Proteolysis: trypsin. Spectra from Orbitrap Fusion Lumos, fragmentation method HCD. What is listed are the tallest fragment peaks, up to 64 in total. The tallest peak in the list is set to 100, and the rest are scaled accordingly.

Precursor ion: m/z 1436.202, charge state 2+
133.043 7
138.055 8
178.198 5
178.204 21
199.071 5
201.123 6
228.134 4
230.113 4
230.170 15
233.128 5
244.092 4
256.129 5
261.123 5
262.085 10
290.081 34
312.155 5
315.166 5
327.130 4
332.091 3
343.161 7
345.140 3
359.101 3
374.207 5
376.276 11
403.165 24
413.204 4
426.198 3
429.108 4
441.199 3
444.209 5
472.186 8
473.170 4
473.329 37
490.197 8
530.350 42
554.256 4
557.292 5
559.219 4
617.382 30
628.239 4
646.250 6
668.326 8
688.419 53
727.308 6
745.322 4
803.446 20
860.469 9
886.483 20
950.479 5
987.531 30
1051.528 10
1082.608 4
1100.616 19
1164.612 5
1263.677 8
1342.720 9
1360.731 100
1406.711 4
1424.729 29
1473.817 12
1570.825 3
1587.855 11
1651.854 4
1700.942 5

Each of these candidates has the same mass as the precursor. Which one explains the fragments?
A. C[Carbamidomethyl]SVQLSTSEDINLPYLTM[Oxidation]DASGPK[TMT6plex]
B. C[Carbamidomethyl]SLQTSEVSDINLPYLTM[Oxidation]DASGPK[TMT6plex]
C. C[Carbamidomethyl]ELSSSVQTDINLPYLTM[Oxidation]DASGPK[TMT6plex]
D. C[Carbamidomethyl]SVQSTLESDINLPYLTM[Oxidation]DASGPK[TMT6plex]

Option C. Tally of matched b and y ions: 11 for A, 11 for B, 14 for C and 11 for D.

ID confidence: confident
Assignments:
| m/z | ion |
|---|---|
| 1360.73 | y11-CH4SO |
| 688.42 | y5 |
| 530.35 | y3 |
| 473.33 | y2 |
| 290.08 | b2 |
| 987.53 | y8-CH4SO |
| 617.38 | y4 |
| 1424.73 | y11 |
| 403.17 | b3 |
| 886.48 | y7-CH4SO |
| 803.45 | y6 |
| 1100.62 | y9-CH4SO |
| 230.17 | intact tag |
| 1473.82 | y12-CH4SO |
| 1587.86 | y13-CH4SO |
| 376.28 | y1 |
| 262.09 | a2 |
| 1051.53 | y8 |
| 472.19 | b4-H2O |
| 1263.68 | y10-CH4SO |
| 490.20 | b4 |
| 343.16 | internal DIN |
| 133.04 | a1 |
| 646.25 | b6-H2O |
| 201.12 | internal LS |
| 950.48 | y7 |
| 374.21 | internal LPY |
| 1164.61 | y9 |
| 444.21 | internal VQTD |
| 315.17 | internal SVQ |
| 233.13 | internal PY-CO |
| 1700.94 | y14-CH4SO |
| 261.12 | internal PY |
| 230.11 | internal QT |
| 228.13 | internal VQ |
| 559.22 | b5-H2O |
| 1406.71 | y11-H2O |
| 327.13 | internal QTD-H2O |
| 745.32 | b7-H2O |
| 1651.85 | y13 |
| 345.14 | internal QTD |